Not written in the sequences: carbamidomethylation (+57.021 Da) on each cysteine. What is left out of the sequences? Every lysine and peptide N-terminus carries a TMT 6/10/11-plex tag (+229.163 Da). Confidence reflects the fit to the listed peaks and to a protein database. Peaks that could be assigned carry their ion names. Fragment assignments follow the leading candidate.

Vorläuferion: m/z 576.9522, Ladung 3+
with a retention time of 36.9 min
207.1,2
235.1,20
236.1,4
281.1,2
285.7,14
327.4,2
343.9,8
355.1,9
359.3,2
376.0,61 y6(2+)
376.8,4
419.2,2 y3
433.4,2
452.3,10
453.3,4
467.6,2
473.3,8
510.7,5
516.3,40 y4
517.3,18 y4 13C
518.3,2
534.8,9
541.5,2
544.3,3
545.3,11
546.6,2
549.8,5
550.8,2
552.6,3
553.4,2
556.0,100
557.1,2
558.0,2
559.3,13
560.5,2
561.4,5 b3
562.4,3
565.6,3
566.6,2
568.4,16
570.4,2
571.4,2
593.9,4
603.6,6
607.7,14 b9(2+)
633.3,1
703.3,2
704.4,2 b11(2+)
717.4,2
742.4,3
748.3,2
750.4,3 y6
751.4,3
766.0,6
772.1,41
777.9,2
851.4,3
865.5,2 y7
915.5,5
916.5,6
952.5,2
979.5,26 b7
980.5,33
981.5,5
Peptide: SPM[Oxidation]VGFDPHPPM[Oxidation]R
Conf.: high, 99%
Chemical formula: C73[13C]4H118N19[15N]O21S2
Precursor error: +1.2 ppm
Backbone bonds with an ion: 6 of 12

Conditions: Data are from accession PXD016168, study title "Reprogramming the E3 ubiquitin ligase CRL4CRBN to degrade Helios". The sample derives from Homo sapiens. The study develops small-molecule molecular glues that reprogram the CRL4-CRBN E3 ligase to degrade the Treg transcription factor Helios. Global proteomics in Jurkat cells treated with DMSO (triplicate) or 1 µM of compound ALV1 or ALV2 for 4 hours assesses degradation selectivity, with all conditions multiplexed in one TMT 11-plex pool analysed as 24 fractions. Experimental condition: run type: fraction series; strain: Jurkat; material: cells; health: T-cell acute lymphoblastic leukemia cell line; time: 4 hours; tmt channels: vehicle (DMSO) x3, ALV1 1 µM, ALV2 1 µM; fraction: 9. Proteins were subjected to digestion with trypsin. Tandem mass spectra were obtained on Orbitrap Fusion Lumos by means of CID fragmentation. Fragment tolerance: 0.5 m/z.